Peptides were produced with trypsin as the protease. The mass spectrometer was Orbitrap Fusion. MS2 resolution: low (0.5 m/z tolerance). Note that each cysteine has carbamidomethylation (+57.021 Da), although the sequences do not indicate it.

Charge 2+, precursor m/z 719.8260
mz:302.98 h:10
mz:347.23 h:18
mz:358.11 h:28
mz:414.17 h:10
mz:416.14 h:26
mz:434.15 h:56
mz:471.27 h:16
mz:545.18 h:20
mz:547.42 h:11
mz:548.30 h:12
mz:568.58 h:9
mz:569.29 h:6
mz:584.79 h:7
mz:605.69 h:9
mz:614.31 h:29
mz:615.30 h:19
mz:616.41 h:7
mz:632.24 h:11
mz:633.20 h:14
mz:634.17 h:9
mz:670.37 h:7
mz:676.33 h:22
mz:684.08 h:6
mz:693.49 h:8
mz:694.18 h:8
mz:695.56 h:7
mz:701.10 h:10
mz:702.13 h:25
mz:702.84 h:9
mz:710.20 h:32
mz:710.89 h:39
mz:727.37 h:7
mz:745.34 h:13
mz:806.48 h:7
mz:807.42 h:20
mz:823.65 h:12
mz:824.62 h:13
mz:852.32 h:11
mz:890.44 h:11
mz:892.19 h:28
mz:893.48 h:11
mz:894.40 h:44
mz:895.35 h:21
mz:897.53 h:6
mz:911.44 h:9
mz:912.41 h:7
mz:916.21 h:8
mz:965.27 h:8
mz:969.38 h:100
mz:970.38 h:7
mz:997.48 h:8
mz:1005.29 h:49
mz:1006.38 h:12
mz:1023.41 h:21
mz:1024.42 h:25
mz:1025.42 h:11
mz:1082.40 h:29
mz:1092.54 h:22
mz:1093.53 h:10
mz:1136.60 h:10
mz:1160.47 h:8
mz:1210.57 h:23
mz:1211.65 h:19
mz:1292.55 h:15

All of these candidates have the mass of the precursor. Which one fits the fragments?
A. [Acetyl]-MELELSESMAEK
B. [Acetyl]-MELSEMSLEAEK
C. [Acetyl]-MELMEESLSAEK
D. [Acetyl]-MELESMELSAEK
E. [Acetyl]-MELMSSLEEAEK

It's D: [Acetyl]-MELESMELSAEK. b and y ions with a match: 13 for A, 12 for B, 15 for C, 18 for D and 13 for E.

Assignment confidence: high, 99%
Peak assignments: b2 302.98, y3 347.23, b3 416.14, y4 434.15, b4 545.18, y5 547.42, b5-H2O 614.31, b5 632.24, y11 2+ 633.20, y6 676.33, parent-H2O 2+ 710.89, b6-H2O 745.34, y7 807.42, b7 892.19, y8 894.40, y8 isotope 895.35, b8 1005.29, y9 1023.41, b9 1092.54, b9 isotope 1093.53, y10 1136.60, b11 1292.55